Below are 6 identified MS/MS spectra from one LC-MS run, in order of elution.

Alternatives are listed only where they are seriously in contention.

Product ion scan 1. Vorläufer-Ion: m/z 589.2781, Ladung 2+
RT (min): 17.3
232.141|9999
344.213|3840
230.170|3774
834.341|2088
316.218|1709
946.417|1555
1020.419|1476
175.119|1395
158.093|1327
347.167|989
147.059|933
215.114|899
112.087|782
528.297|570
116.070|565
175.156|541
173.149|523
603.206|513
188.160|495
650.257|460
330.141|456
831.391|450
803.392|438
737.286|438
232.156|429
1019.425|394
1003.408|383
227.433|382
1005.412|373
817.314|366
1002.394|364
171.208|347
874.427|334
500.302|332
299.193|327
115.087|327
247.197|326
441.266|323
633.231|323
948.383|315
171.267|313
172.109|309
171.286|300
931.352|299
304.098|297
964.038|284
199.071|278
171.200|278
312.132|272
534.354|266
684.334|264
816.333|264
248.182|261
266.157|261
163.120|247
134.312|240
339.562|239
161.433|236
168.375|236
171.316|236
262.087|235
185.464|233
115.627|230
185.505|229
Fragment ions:
- 175.119: y1 +R
- 232.141: y2 +G
- 347.167: y3 +D
- 650.257: y5 +C[+71.0371]E
- 737.286: y6 +S
- 834.341: y7 +P
- 344.213: b1 +[+229.1629]-N
- 441.266: b2 +P
- 528.297: b3 +S
- 831.391: b5 +C[+71.0371]E
- 946.417: b6 +D
- 158.093: y1-NH3
- 215.114: y2-NH3
- 330.141: y3-NH3
- 633.231: y5-NH3
- 816.333: y7-H2O
- 817.314: y7-NH3
- 684.334: b4-H2O
- 316.218: a1
- 500.302: a3
- 803.392: a5
- 262.087: internal-SC[+71.0371]
- 304.098: internal-C[+71.0371]E
- 603.206: internal-PSC[+71.0371]ED
- 112.087: imm R-NH3
- 230.170: whole tag
Possible identities:
- [+229.1629]-NPSC[+71.0371]EDGR [0.90]
Protein's organism: Homo sapiens | Neutral mass: 1176.542 Da

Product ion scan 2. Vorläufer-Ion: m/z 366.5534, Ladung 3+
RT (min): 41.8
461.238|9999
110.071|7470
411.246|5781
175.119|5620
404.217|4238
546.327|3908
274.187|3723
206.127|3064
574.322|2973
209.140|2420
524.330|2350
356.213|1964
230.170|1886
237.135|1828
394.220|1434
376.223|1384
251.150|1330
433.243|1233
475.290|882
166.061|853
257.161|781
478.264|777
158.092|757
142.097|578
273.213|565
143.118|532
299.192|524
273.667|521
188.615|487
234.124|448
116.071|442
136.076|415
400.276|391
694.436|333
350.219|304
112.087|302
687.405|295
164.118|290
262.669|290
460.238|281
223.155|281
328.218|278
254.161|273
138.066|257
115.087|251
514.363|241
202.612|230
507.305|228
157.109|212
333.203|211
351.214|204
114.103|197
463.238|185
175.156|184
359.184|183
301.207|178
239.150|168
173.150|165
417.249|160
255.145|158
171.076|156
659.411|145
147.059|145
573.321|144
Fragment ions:
- 175.119: y1 +R
- 274.187: y2 +V
- 411.246: y3 +H
- 206.127: y3²⁺
- 524.330: y4 +I
- 262.669: y4²⁺
- 694.436: y6 +GI
- 404.217: b1 +[+229.1629]-C[+71.0371]
- 461.238: b2 +G
- 574.322: b3 +I
- 687.405: b4 +I
- 157.109: y1-H2O
- 158.092: y1-NH3
- 257.161: y2-NH3
- 394.220: y3-NH3
- 507.305: y4-NH3
- 376.223: a1
- 433.243: a2
- 546.327: a3
- 659.411: a4
- 209.140: internal-HV-CO
- 223.155: internal-IH-CO
- 237.135: internal-HV
- 251.150: internal-IH
- 350.219: internal-IHV
- 110.071: imm H
- 112.087: imm R-NH3
- 230.170: whole tag
Possible identities:
- [+229.1629]-C[+71.0371]GIIHVR [0.90]
Protein's organism: Homo sapiens | Neutral mass: 1096.638 Da

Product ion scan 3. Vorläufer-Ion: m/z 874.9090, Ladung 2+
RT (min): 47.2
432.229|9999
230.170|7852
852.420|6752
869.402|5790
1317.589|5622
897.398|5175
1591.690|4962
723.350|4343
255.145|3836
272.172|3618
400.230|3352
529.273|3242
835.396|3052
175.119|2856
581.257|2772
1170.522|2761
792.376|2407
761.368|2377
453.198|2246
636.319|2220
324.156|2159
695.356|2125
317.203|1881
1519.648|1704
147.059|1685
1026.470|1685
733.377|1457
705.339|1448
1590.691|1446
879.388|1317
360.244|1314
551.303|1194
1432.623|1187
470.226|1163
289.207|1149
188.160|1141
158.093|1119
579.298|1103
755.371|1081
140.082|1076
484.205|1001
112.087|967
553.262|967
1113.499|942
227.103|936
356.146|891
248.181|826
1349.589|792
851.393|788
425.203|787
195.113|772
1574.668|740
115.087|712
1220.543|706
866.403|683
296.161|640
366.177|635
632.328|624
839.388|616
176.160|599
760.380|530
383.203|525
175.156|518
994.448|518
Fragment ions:
- 175.119: y1 +R
- 272.172: y2 +P
- 400.230: y3 +Q
- 529.273: y4 +E
- 755.371: y6 +PE
- 852.420: y7 +P
- 1026.470: y8 +C[+71.0371]
- 1113.499: y9 +S
- 1170.522: y10 +G
- 1317.589: y11 +F
- 1432.623: y12 +D
- 317.203: b1 +[+229.1629]-S
- 432.229: b2 +D
- 579.298: b3 +F
- 636.319: b4 +G
- 723.350: b5 +S
- 897.398: b6 +C[+71.0371]
- 994.448: b7 +P
- 1220.543: b9 +PE
- 1349.589: b10 +E
- 158.093: y1-NH3
- 255.145: y2-NH3
- 383.203: y3-NH3
- 835.396: y7-NH3
- 705.339: b5-H2O
- 879.388: b6-H2O
- 289.207: a1
- 551.303: a3
- 695.356: a5
- 869.402: a6
- 866.403: p-NH3²⁺
- 195.113: internal-PP
- 227.103: internal-PE
- 324.156: internal-PPE
- 356.146: internal-PEE
- 453.198: internal-PPEE
- 484.205: internal-PEEQ
- 581.257: internal-PPEEQ
- 112.087: imm R-NH3
- 230.170: whole tag
Possible identities:
- [+229.1629]-SDFGSC[+71.0371]PPEEQPR [0.90]
Protein's organism: Homo sapiens | Neutral mass: 1747.803 Da

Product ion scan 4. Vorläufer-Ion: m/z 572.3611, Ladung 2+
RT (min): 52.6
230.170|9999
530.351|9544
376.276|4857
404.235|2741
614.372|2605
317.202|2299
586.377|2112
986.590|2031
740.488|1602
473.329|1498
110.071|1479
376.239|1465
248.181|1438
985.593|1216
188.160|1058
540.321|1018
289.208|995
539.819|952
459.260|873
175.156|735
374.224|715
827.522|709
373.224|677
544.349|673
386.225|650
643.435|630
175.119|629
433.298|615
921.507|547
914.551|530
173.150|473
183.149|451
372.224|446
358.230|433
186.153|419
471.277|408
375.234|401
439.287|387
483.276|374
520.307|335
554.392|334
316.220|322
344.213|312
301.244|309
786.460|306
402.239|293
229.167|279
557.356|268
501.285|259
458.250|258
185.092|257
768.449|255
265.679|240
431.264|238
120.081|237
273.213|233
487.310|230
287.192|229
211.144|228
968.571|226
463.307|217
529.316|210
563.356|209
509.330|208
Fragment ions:
- 376.276: y1 +K(tmt)
- 433.298: y2 +G
- 530.351: y3 +P
- 643.435: y4 +L
- 740.488: y5 +P
- 827.522: y6 +S
- 317.202: b1 +(tmt)-S
- 404.235: b2 +S
- 501.285: b3 +P
- 614.372: b4 +L
- 768.449: b6 +PG
- 386.225: b2-H2O
- 483.276: b3-H2O
- 289.208: a1
- 376.239: a2
- 586.377: a4
- 563.356: p-H2O²⁺
- 183.149: internal-PL-CO
- 185.092: internal-SP
- 211.144: internal-PL
- 230.170: whole tag
Possible identities:
- (tmt)-SSPLPGK(tmt) [0.99]
Calculated monoisotopic mass: 1142.7065 Da | Matched intensity: 64% | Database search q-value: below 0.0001 | Neutral mass: 1142.708 Da

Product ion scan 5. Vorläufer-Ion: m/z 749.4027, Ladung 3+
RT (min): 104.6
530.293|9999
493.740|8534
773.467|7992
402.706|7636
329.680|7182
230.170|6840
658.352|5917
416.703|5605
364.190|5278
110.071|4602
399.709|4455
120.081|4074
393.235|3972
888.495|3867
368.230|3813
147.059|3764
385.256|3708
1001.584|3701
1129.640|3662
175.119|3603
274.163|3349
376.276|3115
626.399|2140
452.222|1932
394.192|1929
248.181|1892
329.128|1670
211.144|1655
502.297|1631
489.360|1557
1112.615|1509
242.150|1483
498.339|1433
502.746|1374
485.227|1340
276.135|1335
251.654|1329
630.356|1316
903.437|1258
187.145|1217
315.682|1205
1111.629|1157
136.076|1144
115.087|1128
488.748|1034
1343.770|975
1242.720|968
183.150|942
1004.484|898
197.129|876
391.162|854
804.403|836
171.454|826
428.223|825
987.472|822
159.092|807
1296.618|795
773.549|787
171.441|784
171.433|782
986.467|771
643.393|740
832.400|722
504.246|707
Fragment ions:
- 175.119: y1 +R
- 385.256: y3 +PI
- 498.339: y4 +L
- 626.399: y5 +Q
- 773.467: y6 +F
- 888.495: y7 +D
- 1001.584: y8 +L
- 1129.640: y9 +Q
- 1242.720: y10 +I
- 1343.770: y11 +T
- 393.235: b1 +[+229.1629]-Y
- 530.293: b2 +H
- 658.352: b3 +Q
- 329.680: b3²⁺
- 832.400: b4 +C[+71.0371]
- 416.703: b4²⁺
- 903.437: b5 +A
- 452.222: b5²⁺
- 1004.484: b6 +T
- 502.746: b6²⁺
- 368.230: y3-NH3
- 1111.629: y9-H2O
- 1112.615: y9-NH3
- 986.467: b6-H2O
- 493.740: b6-H2O²⁺
- 502.297: a2
- 630.356: a3
- 804.403: a4
- 183.150: internal-LP-CO
- 211.144: internal-LP
- 242.150: internal-IQ
- 276.135: internal-FQ
- 391.162: internal-DFQ
- 504.246: internal-QLDF
- 110.071: imm H
- 120.081: imm F
- 136.076: imm Y
- 230.170: whole tag
- 987.472: b6-H2O isotope
Possible identities:
- [+229.1629]-YHQC[+71.0371]ATIQLDFQLPIR [0.90]
Neutral mass: 2245.186 Da

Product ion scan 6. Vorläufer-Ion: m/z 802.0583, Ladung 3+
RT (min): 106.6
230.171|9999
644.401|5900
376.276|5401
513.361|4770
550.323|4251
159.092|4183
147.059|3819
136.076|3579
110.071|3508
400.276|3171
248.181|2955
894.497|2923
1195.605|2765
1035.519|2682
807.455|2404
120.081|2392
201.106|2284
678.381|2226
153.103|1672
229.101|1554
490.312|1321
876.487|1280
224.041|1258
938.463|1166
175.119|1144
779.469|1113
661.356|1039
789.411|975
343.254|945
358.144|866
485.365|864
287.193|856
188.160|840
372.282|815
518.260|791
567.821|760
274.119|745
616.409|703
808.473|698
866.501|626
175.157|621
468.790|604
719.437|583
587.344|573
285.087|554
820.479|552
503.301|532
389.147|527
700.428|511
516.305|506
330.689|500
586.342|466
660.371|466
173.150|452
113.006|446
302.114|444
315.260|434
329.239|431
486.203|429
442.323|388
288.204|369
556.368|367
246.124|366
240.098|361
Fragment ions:
- 376.276: y1 +K[+229.1629]
- 550.323: y2 +C[+71.0371]
- 678.381: y3 +Q
- 938.463: y5 +ME
- 1035.519: y6 +P
- 518.260: y6²⁺
- 287.193: b1 +[+229.1629]-G
- 400.276: b2 +L
- 513.361: b3 +I
- 644.401: b4 +M
- 894.497: b6 +YS
- 1195.605: b8 +WD
- 660.371: y3-H2O
- 661.356: y3-NH3
- 789.411: y4-H2O
- 876.487: b6-H2O
- 372.282: a2
- 485.365: a3
- 616.409: a4
- 866.501: a6
- 201.106: internal-PM-CO
- 229.101: internal-PM
- 246.124: internal-SW-CO
- 274.119: internal-SW
- 302.114: internal-WD
- 358.144: internal-PME
- 389.147: internal-SWD
- 486.203: internal-PMEQ
- 136.076: imm Y
- 159.092: imm W
- 230.171: whole tag
Possible identities:
- [+229.1629]-GLIMYSWDC[+71.0371]PMEQC[+71.0371]K[+229.1629] [0.90]
Protein's organism: Homo sapiens | Neutral mass: 2403.153 Da

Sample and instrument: Organism: Homo sapiens. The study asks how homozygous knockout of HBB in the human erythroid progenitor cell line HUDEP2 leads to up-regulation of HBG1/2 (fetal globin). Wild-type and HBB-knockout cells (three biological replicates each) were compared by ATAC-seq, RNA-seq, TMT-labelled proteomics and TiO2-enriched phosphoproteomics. Sample conditions: strain: HUDEP2; material: cells; mixed conditions: wild type and HBB knockout. Digested with trypsin. Data were collected with HCD fragmentation on LTQ Orbitrap.